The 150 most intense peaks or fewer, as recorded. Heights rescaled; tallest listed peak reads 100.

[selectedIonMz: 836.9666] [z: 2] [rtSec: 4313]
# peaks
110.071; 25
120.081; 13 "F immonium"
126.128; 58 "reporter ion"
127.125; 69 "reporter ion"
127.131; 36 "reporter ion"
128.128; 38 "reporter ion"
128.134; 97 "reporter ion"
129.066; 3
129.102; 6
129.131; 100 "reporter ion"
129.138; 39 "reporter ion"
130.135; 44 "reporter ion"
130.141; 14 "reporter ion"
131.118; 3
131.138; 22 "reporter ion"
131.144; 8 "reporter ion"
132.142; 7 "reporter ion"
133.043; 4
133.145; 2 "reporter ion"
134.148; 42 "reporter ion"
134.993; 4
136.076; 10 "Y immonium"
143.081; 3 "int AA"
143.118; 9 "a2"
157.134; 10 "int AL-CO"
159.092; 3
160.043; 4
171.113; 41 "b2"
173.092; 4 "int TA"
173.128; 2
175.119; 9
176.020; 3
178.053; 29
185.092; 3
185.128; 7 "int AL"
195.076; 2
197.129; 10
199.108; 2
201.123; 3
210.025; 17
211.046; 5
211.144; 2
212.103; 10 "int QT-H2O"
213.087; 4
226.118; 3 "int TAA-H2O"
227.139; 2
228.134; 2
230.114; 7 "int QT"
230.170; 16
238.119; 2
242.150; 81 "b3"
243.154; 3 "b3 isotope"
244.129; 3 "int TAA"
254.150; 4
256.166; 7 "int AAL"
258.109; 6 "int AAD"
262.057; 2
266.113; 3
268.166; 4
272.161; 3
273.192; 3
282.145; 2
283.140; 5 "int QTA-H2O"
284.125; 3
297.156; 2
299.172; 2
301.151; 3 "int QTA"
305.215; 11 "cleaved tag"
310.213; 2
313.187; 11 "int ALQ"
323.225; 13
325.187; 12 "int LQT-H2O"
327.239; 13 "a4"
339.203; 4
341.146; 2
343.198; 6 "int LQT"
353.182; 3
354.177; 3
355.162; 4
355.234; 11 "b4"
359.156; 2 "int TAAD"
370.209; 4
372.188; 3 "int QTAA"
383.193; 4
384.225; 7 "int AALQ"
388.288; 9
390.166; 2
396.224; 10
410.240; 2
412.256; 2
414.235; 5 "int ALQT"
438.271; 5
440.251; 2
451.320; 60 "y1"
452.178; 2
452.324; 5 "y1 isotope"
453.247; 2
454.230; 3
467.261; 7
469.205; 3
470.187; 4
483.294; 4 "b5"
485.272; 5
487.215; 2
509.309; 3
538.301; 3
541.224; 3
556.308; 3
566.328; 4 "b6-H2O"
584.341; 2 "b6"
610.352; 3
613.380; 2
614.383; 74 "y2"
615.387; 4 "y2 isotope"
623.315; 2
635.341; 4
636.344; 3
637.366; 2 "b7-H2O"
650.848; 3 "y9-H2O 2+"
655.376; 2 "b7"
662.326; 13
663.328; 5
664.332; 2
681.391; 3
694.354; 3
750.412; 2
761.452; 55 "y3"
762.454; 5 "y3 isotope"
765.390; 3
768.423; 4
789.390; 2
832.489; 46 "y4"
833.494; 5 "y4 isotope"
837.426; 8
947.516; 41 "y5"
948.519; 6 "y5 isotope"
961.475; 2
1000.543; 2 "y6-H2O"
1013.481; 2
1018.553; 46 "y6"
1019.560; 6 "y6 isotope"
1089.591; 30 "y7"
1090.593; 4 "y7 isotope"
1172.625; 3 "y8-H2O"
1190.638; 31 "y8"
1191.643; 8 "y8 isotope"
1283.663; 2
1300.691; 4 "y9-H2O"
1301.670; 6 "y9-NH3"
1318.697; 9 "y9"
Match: VAALQTAADAFYK(+304.21)
How sure: confident
Modifications: a TMTpro tag on K13
Formula: C71[13C]7H122N16[15N]2O22
Precursor mass error: +1.8 ppm
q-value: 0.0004
From protein: Vacuolar protein sorting-associated protein 16 homolog (Vps16, Q920Q4)
Organism: Mus musculus

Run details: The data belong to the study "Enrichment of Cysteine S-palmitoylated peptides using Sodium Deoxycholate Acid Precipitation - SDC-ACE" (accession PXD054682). Species listed for the study: Acyrthosiphon pisum and Mus musculus. Digestion enzyme: trypsin. How were the ions fragmented? By HCD.